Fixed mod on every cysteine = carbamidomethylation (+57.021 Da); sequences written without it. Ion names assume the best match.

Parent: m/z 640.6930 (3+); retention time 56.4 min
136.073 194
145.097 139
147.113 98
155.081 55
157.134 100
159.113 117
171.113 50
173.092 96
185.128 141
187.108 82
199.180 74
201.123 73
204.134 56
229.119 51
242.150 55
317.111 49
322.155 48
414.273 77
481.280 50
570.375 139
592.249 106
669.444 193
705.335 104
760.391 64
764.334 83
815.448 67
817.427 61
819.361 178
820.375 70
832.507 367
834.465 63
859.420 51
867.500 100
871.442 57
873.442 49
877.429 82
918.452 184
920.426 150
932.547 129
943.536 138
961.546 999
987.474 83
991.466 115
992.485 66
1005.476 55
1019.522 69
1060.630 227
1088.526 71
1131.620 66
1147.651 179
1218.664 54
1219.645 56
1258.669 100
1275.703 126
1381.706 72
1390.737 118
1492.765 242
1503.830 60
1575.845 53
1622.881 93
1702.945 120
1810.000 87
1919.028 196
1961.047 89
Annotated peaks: 147.113 y1, 157.134 a2, 185.128 b2, 201.123 y2-NH3, 867.500 y8, 1131.620 y10, 1218.664 y11, 1381.706 y12, 1492.765 y13-NH3, 1622.881 y14, 1702.945 b15
Shortlist: {"IAIIQYSTYGHITQLAK": 0.99}
PTMs: none; Chemical formula: C89H142N22O25; Calculated mass: 1919.0516 Da; Explained intensity: 16%; Bond coverage: 8 of 16; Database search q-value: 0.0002; Stretches of unproven order: I1-A2, I4-Q5, T8-Y9, G10-L15
Probably co-isolated: ATDGGPHGAINVSVSEKAIDQSVEYVRPLGK, charge 5, m/z 639.74; its peaks: 173.092 b2, 204.134 y2, 414.273 y4, 570.375 y5, 669.444 y6, 764.334 b9, 832.507 y7, 961.546 y8, 991.466 b11, 1147.651 y10, 1275.703 y11, 1390.737 y12, 1503.830 y13, 1919.028 y17

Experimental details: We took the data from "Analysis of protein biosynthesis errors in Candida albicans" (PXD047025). The sample was sourced from Candida albicans. Sample details: strain: T0; genotype: wild type; material: cells; medium: YPD; time: exponential phase (OD 1.0-1.5). Proteins were proteolysed with trypsin. Recorded on Q Exactive.